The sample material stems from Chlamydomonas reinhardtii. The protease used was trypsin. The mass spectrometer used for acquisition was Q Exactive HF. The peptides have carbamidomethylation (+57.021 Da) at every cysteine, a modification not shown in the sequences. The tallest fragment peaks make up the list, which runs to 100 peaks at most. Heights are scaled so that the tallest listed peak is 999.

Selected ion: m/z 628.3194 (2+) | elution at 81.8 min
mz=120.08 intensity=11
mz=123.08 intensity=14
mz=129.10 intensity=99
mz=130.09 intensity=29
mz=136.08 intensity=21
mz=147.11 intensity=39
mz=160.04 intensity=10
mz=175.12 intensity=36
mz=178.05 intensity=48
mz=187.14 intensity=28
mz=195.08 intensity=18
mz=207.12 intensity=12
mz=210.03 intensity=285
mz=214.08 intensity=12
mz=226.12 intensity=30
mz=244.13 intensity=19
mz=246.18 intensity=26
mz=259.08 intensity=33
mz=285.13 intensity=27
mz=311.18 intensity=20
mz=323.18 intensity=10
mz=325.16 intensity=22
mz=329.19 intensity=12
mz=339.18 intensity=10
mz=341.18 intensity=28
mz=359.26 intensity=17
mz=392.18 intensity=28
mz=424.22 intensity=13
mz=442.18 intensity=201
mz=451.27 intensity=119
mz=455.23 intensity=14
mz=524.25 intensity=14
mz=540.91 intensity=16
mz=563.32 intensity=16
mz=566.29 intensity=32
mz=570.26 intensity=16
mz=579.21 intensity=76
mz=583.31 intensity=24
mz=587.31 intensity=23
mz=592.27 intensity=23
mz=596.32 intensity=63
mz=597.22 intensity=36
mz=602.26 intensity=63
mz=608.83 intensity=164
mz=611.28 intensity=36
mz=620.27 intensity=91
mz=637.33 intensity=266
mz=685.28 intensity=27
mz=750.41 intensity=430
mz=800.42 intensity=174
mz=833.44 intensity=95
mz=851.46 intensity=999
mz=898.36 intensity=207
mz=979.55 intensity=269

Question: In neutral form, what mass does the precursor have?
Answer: That works out to 1254.624 Da: (m/z − 1.00728) × 2.

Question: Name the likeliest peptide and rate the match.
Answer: (ac)-SM(ox)KTLADYIR
Confidence: 99%
Competing matches: none

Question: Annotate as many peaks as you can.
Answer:
| m/z | ion |
|---|---|
| 136.08 | immonium Y |
| 175.12 | y(1) |
| 259.08 | b(2)-H2O |
| 341.18 | b(3)-CH4SO |
| 451.27 | y(3) |
| 566.29 | y(4) |
| 596.32 | parent-CH4SO^2 |
| 637.33 | y(5) |
| 750.41 | y(6) |
| 851.46 | y(7) |
| 979.55 | y(8) |

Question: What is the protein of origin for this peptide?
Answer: Uncharacterized protein (CHLRE_11g467640v5, A8JA22), residues 2 to 11.